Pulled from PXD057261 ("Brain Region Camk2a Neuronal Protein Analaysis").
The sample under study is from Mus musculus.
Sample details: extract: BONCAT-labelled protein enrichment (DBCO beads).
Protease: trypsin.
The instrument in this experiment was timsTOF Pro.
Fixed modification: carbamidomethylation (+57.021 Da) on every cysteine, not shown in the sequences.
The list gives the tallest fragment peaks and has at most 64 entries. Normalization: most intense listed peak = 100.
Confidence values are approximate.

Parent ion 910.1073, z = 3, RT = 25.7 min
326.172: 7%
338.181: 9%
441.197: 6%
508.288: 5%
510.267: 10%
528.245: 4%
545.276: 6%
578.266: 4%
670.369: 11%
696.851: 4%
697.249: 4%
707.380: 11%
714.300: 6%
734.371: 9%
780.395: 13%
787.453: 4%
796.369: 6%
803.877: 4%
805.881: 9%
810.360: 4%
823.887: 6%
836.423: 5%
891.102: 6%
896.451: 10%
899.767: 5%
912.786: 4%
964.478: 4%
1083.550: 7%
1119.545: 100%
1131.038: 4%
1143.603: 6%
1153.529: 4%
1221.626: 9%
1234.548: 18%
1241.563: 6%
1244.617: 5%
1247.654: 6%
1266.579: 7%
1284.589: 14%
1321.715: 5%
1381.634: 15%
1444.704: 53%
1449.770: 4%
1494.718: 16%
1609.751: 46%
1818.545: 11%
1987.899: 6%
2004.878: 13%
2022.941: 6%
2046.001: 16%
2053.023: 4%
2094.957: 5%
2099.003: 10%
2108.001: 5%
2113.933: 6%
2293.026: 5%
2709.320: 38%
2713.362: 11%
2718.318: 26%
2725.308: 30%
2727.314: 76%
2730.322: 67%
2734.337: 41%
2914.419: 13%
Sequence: THSAITLGDWSDPLDPDAEAQAVYR
Probability: 99%
Calculated mass: 2727.2776 Da
Error: +8.2 ppm
Cleavages seen: 12 of 24
Taxon: Mus musculus
Residues whose order the peaks leave open: T1-I5, T6-L7, G8-D9, S11-D12, P16-A18, A20-Q21, A22-V23, Y24-R25
Interpreted peaks: 338.18 y2, 508.29 y4, 707.38 y6, 836.42 y7, 1119.55 y10, 1234.55 y11, 1444.70 y13, 823.89 y15(2+), 2004.88 y18, 510.27 b5, 896.45 b9, 1284.59 b12, 1381.63 b13, 1494.72 b14, 1609.75 b15, 1266.58 b12-18, 796.37 b15-18(2+), 326.17 DPL internal, 441.20 DPLD internal